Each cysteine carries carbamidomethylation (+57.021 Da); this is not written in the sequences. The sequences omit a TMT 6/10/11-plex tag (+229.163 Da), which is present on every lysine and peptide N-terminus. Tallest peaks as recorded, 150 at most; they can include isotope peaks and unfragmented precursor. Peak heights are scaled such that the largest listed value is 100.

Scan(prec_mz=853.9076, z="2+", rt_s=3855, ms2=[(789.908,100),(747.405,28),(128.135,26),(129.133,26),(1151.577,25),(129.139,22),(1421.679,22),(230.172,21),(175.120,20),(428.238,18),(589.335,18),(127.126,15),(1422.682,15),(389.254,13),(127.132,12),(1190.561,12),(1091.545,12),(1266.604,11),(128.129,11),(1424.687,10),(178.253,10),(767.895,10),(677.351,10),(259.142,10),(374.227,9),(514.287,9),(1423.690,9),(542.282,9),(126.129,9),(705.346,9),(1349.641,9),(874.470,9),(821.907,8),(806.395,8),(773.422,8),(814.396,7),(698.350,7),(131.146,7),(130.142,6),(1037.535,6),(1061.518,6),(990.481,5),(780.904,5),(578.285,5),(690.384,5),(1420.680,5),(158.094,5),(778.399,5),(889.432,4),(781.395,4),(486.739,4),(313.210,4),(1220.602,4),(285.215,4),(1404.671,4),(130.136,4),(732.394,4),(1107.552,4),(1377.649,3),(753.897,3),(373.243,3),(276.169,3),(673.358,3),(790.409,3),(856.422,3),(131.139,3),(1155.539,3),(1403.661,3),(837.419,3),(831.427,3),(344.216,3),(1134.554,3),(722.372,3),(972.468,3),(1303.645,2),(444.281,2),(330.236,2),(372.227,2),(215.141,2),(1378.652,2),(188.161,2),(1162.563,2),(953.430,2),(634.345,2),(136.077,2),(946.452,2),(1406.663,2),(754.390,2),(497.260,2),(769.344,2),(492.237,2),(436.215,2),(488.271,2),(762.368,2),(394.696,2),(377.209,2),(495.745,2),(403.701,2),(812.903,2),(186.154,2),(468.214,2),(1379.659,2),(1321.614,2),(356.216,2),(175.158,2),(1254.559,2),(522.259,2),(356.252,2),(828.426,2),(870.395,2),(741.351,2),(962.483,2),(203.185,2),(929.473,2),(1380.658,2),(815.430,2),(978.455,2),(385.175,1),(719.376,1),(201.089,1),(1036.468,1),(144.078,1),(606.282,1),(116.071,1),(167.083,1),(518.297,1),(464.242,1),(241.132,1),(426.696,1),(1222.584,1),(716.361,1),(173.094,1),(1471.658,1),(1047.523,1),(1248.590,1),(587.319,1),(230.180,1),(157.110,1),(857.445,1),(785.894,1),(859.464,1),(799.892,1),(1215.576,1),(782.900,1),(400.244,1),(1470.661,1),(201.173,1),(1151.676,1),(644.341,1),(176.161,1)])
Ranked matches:
* M(+15.99)DNYTM(+15.99)TAELTR (prob. 99%)
Theoretical neutral mass: 1705.7854 Da | Precursor mass error: +8.9 ppm | Backbone bonds with an ion: 11 of 11 | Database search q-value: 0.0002 | Residues the ladder does not order: none
Peak annotations: 126.129 [reporter ion] | 127.126 [reporter ion] | 127.132 [reporter ion] | 128.129 [reporter ion] | 128.135 [reporter ion] | 129.133 [reporter ion] | 129.139 [reporter ion] | 130.136 [reporter ion] | 130.142 [reporter ion] | 131.139 [reporter ion] | 131.146 [reporter ion] | 136.077 [Imm-Y] | 157.110 [y1-18] | 158.094 [y1-17] | 175.120 [y1] | 230.172 [whole tag] | 259.142 [y2-17] | 276.169 [y2] | 372.227 [y3-17] | 377.209 [b1] | 389.254 [y3] | 428.238 [b2-64] | 464.242 [a2] | 492.237 [b2] | 518.297 [y4] | 542.282 [b3-64] | 578.285 [a3] | 589.335 [y5] | 606.282 [b3] | 673.358 [y6-17] | 690.384 [y6] | 705.346 [b4-64] | 741.351 [a4] | 769.344 [b4] | 773.422 [y7-64] | 806.395 [b5-64] | 821.907 [parent-64^2] | 837.419 [y7] | 870.395 [b5] | 874.470 [y8-64] | 953.430 [b6-64] | 1037.535 [y9-64] | 1151.577 [y10-64] | 1215.576 [y10] | 1254.559 [b9-64] | 1266.604 [y11-64]

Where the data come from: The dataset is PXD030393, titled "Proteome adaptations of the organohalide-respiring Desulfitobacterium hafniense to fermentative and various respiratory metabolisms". Sample origin: Desulfitobacterium hafniense DCB-2. The sample: strain: DCB-2; material: cells; extract: OFF-Gel peptide fraction; fraction: 01. The digestion used trypsin. Measured on Orbitrap Fusion Lumos (HCD).